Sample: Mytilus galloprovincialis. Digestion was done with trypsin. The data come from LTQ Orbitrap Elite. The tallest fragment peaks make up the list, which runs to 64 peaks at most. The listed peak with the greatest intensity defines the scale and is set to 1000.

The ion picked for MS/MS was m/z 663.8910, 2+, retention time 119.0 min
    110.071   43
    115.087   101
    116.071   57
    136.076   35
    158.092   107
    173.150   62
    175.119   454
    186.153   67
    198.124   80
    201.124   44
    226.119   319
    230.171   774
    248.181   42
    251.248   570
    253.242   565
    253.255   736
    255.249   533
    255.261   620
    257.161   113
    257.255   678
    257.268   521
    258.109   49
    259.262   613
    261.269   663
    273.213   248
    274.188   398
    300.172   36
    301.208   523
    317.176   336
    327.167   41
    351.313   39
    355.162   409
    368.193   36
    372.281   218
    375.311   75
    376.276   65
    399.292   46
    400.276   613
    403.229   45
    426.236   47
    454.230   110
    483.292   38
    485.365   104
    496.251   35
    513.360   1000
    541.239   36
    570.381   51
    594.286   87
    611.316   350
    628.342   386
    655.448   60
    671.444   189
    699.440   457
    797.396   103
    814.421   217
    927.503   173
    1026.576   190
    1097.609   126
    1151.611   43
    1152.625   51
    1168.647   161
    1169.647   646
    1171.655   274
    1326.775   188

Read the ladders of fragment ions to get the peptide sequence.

Precursor neutral mass is 1325.767 Da (m/z 663.8910, charge state 2+).

y ladder (C-terminus first), start = water + proton (19.018):
y1 175.119: +156.101 = R
y2 274.188: +99.069 = V
y3 403.229: +129.041 = E
y5 628.342: +225.113 = tentatively P + Q, order unknown
y6 814.421: +186.079 = W
y7 927.503: +113.082 = L/I
y8 1026.576: +99.073 = V
Going from the last y ion to the whole peptide (MH+): 300.20 = A with the terminal +229.16

b ladder (N-terminus first), start = proton (1.007):
b1 301.208: +300.201 = A with the terminal +229.16
b2 400.276: +99.068 = V
b3 513.360: +113.084 = L/I
b4 699.440: +186.080 = W

The steps fix (tmt)-AVLW{225.113}EVR, where a mass stands for residues that they leave open. L = Leu or Ile.

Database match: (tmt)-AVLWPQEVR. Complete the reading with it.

PQ accounts for the 225.113 gap (calc. 225.111).
Its calculated mass is 1325.766 Da, and the precursor gives 1325.767.

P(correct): 0.99
Peak labels: 158.092 is y1-NH3 | 175.119 is y1 | 230.171 is tag ion | 257.161 is y2-NH3 | 273.213 is a1 | 274.188 is y2 | 301.208 is b1 | 355.162 is internal PQE | 372.281 is a2 | 400.276 is b2 | 403.229 is y3 | 454.230 is internal PQEV | 485.365 is a3 | 513.360 is b3 | 541.239 is internal WPQE | 611.316 is y5-NH3 | 628.342 is y5 | 671.444 is a4 | 699.440 is b4 | 797.396 is y6-NH3 | 814.421 is y6 | 927.503 is y7 | 1026.576 is y8 | 1326.775 is p